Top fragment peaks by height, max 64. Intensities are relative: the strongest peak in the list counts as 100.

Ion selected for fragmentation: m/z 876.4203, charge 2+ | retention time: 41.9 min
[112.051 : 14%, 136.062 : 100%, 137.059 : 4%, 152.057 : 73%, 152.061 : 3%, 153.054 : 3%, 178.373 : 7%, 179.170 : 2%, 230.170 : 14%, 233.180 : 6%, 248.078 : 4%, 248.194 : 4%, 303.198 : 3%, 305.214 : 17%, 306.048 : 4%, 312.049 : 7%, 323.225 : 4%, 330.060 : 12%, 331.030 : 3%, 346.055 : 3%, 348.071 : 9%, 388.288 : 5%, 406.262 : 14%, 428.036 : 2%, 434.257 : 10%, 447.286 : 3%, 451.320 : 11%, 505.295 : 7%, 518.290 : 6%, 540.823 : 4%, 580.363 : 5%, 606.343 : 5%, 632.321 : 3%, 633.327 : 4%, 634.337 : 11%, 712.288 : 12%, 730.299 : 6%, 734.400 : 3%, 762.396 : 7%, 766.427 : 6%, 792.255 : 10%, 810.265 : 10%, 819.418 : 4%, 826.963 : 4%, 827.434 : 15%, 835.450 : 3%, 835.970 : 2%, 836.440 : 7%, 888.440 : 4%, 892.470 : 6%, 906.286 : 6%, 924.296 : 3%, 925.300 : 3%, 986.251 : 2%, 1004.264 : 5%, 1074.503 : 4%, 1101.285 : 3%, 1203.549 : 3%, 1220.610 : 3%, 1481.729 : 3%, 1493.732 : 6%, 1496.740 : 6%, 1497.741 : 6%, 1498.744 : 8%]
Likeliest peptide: [TMTpro]-EAEQGS[Phospho]GEEK[TMTpro] [secure, 99%]
Modified residues: a TMTpro tag on the N-terminus, phosphorylation on S6 and a TMTpro tag on K10 | Intensity explained: 25% | Cleavages seen: 8 of 9 | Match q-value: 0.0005 | From protein: ATP-binding cassette sub-family F member 1 (Abcf1, Q6P542) | Protein positions: 220-229 | Residues whose order the peaks leave open: G7-E8
Fragment ions:
whole tag: 305.214
a1: 406.262
b1: 434.257
y1: 451.320
b2: 505.295
y2: 580.363
a3: 606.343
b3: 634.337
a4: 734.400
b4: 762.396
y4: 766.427
b5: 819.418
parent-H3PO4^2: 827.434
y5-H3PO4: 835.450
b6-H3PO4: 888.440
y6-H3PO4: 892.470
b8-H3PO4: 1074.503
b9-H3PO4: 1203.549
y9-H3PO4: 1220.610

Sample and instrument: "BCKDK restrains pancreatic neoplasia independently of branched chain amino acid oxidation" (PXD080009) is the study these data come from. Organism: Mus musculus. Sample conditions: material: pancreas tissue; extract: phosphopeptide enrichment (Fe-NTA). Enzyme used for proteolysis: trypsin. Instrument and fragmentation method: Orbitrap Fusion Lumos, HCD.